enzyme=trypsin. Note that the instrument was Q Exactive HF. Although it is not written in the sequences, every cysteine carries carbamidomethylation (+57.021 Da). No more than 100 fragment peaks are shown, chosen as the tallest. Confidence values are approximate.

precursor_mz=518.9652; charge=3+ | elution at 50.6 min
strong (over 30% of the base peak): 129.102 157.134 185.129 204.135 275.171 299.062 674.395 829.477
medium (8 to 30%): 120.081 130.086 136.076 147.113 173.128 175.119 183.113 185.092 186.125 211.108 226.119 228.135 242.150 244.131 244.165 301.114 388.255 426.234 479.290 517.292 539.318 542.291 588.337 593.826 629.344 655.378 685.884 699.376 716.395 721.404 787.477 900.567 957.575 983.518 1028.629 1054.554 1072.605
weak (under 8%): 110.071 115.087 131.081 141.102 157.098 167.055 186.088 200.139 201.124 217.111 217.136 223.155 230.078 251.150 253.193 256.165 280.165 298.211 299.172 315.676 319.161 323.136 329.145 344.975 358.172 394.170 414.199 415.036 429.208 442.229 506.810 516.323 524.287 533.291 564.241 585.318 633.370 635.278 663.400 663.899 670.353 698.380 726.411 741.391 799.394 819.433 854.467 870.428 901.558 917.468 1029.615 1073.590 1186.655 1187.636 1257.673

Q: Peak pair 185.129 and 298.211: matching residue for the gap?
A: They sit 113.082 apart, and that matches leucine or isoleucine (L/I) (residue mass 113.084).

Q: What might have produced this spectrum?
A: IALANDKIQAEIAGK
Match probability: 99%

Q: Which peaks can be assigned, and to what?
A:
- 129.102: y1-H2O
- 130.086: y1-NH3
- 147.113: y1
- 157.134: a2
- 185.129: b2
- 186.088: internal AN
- 186.125: y2-H2O
- 204.135: y2
- 230.078: internal ND
- 242.150: internal IQ
- 244.131: internal DK
- 256.165: internal ALA
- 275.171: y3
- 298.211: b3
- 299.172: internal LAN
- 301.114: internal AND
- 329.145: internal QAE
- 358.172: internal NDK
- 388.255: y4
- 414.199: internal LAND
- 429.208: internal ANDK
- 442.229: internal IQAE
- 479.290: y9^2
- 585.318: y11-NH3^2
- 588.337: y6
- 593.826: y11^2
- 629.344: y12^2
- 685.884: y13^2
- 698.380: y7-H2O
- 699.376: y7-NH3
- 716.395: y7
- 721.404: y14^2
- 726.411: b7
- 829.477: y8
- 957.575: y9
- 1072.605: y10
- 1186.655: y11
- 1257.673: y12

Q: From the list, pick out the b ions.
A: b2, b3 and b7.

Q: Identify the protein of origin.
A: Leucine--tRNA ligase (leuS, A0AAX1K271), residues 801 to 815.